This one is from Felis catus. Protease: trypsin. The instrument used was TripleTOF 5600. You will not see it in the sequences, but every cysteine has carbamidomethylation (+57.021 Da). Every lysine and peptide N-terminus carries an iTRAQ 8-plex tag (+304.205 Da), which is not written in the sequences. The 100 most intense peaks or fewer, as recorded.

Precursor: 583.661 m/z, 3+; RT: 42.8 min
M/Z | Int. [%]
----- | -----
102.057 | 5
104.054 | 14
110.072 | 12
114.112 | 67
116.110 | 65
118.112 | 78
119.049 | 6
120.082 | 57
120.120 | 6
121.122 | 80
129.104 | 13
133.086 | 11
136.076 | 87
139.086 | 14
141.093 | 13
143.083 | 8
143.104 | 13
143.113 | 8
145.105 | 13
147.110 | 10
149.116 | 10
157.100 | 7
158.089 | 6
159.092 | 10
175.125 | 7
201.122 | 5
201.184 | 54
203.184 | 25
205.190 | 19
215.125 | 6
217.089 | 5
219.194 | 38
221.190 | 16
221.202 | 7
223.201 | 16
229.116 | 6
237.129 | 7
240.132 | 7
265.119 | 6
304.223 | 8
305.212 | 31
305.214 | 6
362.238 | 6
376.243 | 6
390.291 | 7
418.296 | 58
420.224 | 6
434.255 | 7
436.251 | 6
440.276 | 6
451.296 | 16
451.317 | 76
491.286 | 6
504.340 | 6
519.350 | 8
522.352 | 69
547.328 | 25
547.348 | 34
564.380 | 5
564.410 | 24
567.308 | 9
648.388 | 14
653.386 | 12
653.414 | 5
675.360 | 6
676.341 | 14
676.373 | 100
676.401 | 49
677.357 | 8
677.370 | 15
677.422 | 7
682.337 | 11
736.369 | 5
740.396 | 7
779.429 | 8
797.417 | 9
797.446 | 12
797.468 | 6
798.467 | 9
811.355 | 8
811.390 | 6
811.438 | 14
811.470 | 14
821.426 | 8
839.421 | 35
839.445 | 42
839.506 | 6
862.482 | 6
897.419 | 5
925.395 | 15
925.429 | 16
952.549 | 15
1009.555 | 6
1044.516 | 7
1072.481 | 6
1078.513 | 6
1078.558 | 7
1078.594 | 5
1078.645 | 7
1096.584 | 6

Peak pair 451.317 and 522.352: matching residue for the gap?
They sit 71.035 apart, and that matches alanine (A) (residue mass 71.037).

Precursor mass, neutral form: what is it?
Multiplying (m/z − 1.00728) by 3 gives a neutral mass of 1747.961 Da.

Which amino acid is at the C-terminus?
Lysine [K].

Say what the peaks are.
451.317 [y1 +K], 522.352 [y2 +A], 653.386 [y3 +M], 797.446 [y5 +GS], 418.296 [b1 +L], 547.348 [b2 +E], 676.373 [b3 +E], 839.445 [b4 +Y], 1009.555 [b6 +LG], 1096.584 [b7 +S], 504.340 [y2-H2O], 779.429 [y5-H2O], 821.426 [b4-H2O], 1078.558 [b7-H2O], 519.350 [a2], 648.388 [a3], 104.054 [Imm-M], 136.076 [Imm-Y], 305.212 [whole tag], 114.112 [tag reporter], 116.110 [tag reporter], 118.112 [tag reporter], 120.120 [tag reporter], 121.122 [tag reporter], 677.370 [b3 isotope]

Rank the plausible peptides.
LEEYLGSMAK
P(correct): 99%

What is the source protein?
Exocyst complex component 7 (EXOC7, A0ABI7XY91), residues 149 to 158.

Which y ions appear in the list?
y1, y2, y3 and y5.

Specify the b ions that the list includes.
b1, b2, b3, b4, b6 and b7.

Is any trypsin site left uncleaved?
None.